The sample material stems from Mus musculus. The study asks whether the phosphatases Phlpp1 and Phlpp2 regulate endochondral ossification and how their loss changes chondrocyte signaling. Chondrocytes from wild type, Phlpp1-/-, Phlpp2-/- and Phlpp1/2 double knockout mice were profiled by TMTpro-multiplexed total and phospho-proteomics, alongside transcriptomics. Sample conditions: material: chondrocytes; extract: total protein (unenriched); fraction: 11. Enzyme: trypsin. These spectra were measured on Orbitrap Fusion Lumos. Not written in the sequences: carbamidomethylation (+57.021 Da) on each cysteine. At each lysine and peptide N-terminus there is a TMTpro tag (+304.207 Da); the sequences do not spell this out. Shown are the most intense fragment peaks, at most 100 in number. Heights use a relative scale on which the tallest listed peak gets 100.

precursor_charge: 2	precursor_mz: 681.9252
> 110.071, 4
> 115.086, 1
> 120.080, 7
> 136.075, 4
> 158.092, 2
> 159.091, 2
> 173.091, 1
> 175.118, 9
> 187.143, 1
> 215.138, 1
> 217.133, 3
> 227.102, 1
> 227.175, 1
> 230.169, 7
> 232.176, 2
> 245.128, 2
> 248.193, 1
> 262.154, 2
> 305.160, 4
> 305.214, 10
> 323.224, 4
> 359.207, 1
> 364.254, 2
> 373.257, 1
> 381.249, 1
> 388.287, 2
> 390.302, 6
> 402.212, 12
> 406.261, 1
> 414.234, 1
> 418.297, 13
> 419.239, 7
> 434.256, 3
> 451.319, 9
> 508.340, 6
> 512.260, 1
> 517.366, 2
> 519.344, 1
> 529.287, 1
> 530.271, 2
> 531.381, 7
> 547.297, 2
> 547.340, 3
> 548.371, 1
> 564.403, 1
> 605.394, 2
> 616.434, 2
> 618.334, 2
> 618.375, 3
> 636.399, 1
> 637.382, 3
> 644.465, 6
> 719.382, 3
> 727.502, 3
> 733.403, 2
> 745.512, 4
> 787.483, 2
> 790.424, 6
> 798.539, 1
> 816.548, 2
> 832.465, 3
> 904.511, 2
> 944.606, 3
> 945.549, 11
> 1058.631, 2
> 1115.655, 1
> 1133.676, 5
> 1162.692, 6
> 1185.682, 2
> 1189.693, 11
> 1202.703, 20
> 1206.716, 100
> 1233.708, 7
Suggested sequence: IILTAQPFR
Chance of being right: 99%
PTMs: only the fixed ones | Formula: C58[13C]7H108N14[15N]2O15 | Calculated monoisotopic mass: 1361.8356 Da | Bonds covered: 7 of 8 | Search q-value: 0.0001 | Observed mass: 1361.836 Da | Order taken from the database: P7-F8
Fragment ions:
120.080	Imm-F
158.092	y1-NH3
175.118	y1
305.160	y2-NH3
305.214	intact tag
390.302	a1
402.212	y3-NH3
414.234	internal LTAQ
418.297	b1
419.239	y3
529.287	y4-H2O
530.271	y4-NH3
531.381	b2
547.297	y4
618.334	y5
644.465	b3
719.382	y6
727.502	b4-H2O
745.512	b4
798.539	b5-H2O
816.548	b5
832.465	y7
944.606	b6
945.549	y8
Further peaks fit a co-eluting peptide: EIADGLCLEVEGK, charge 3, m/z 681.04; its peaks: y1 451.319, y2 508.340, b2 547.340, b3 618.375, y3 637.382, b4 733.403, b5 790.424